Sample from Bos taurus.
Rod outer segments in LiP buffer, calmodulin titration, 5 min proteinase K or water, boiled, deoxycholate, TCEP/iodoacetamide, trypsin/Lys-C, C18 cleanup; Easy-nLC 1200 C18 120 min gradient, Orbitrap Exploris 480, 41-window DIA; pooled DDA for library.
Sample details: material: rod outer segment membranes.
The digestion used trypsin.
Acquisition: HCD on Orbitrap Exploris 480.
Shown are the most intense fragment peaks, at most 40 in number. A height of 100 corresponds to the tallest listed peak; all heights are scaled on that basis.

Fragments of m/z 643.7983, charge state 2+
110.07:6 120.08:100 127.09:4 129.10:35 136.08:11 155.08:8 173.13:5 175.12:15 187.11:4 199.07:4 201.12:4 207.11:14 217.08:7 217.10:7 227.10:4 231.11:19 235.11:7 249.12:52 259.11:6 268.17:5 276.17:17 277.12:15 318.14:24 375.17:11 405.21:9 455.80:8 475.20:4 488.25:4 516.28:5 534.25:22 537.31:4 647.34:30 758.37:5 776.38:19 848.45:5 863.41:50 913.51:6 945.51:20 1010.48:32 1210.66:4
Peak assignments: y1 (175.12); y2 (276.17); y3 (405.21); y4 (534.25); y5 (647.34); y6 (776.38); y7 (863.41); y8 (1010.48); b2 (277.12); y6-H2O (758.37); b2-H2O (259.11); a2 (249.12); int(SE-H2O) (199.07); int(FS-CO) (207.11); int(SE) (217.08); int(FS-H2O) (217.10); int(FS) (235.11); imm. F (120.08)
Leading candidate: EFFSEIEETR, probability 99%
Theoretical neutral mass: 1285.5826 Da
Error: -0.5 ppm
Matched intensity: 67%
Bonds covered: 8 of 9
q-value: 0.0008
Order not fixed by the main ion series: E1-F2